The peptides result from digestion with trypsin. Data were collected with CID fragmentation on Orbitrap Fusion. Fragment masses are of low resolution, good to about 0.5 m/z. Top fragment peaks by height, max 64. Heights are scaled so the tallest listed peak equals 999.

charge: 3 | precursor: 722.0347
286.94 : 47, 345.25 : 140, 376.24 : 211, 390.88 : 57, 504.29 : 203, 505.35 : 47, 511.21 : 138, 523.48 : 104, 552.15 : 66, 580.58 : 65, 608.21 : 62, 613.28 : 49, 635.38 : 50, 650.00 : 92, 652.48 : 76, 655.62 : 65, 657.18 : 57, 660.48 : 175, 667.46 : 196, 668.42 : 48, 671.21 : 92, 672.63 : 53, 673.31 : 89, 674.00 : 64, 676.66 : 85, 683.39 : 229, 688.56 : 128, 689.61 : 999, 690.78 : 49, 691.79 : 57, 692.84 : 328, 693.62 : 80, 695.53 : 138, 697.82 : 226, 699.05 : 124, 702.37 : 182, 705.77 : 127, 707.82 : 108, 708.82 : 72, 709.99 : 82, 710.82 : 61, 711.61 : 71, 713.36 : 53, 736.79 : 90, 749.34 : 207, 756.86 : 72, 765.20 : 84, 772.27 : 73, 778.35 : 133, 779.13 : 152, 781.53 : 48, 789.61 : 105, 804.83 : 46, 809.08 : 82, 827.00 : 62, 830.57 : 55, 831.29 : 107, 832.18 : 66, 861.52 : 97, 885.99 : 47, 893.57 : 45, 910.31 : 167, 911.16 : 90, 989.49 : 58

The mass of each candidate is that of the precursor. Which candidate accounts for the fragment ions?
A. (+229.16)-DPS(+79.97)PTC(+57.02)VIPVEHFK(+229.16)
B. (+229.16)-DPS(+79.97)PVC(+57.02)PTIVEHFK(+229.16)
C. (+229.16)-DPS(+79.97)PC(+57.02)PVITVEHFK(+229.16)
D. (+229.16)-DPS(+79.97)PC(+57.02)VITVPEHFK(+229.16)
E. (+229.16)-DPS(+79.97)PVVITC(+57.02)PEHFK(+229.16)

Answer: C, (+229.16)-DPS(+79.97)PC(+57.02)PVITVEHFK(+229.16). Matched b and y ions: 8 for A, 9 for B, 11 for C, 9 for D and 8 for E.

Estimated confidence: 0.99
Marked peaks: 376.24 y1+; 523.48 y2+; 660.48 y3+; 789.61 y4+; 989.49 y6+; 552.15 y7++; 650.00 y9++; 778.35 y11++; 345.25 b1+; 688.56 b10++; 511.21 b3-H3PO4+; 689.61 precursor-H3PO4+++